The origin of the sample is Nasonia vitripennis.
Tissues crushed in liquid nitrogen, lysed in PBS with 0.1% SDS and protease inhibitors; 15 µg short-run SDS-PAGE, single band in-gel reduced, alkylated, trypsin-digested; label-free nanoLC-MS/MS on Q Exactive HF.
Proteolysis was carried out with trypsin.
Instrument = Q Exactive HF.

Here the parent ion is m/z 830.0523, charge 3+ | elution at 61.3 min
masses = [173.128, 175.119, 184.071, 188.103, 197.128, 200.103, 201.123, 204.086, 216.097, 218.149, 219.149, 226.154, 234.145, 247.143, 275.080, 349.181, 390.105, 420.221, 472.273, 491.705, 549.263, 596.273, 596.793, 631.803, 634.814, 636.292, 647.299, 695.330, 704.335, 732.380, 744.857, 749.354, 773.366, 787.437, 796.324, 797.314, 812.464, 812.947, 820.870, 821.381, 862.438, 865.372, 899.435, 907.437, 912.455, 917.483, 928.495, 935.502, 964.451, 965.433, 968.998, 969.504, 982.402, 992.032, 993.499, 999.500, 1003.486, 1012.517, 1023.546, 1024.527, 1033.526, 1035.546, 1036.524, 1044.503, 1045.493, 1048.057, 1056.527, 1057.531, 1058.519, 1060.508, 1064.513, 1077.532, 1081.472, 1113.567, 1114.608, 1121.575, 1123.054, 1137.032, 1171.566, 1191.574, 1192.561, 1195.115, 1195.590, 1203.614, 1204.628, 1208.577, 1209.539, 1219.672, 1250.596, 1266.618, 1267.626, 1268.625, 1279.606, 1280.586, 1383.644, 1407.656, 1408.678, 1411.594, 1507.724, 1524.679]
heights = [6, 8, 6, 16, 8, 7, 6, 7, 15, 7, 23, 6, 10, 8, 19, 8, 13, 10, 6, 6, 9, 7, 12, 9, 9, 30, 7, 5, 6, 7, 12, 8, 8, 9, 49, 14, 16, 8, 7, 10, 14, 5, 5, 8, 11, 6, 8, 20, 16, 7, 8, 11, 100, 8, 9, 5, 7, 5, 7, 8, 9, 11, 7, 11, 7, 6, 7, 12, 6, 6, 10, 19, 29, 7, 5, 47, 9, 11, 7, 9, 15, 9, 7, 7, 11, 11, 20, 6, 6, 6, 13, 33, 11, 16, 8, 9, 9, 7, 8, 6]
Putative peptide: NTPSAQHEVLMAQVWC(+57.02)SEASSR (0.99)
Mass error: +3.2 ppm; Explained intensity: 39%; Source protein: Very long-chain specific acyl-CoA dehydrogenase, mitochondrial (A0A7M7G2G8); Protein positions: 571-592; Species: Nasonia vitripennis; Measured neutral mass: 2487.135 Da; Stretches of unproven order: N1-T2, P3-E8
Fragment assignments: 175.119 y1 | 188.103 a2 | 216.097 b2 | 349.181 y3 | 420.221 y4 | 491.705 y8²⁺ | 549.263 y5 | 596.273 b11-NH3²⁺ | 631.803 b12-NH3²⁺ | 636.292 y6 | 695.330 b13-H2O²⁺ | 704.335 b13²⁺ | 744.857 b14-H2O²⁺ | 796.324 y7 | 865.372 b8 | 964.451 b9 | 982.402 y8 | 1060.508 b10-NH3 | 1077.532 b10 | 1081.472 y9 | 1137.032 y20²⁺ | 1208.577 b11 | 1209.539 y10 | 1279.606 b12 | 1280.586 y11 | 1407.656 b13 | 1411.594 y12 | 1524.679 y13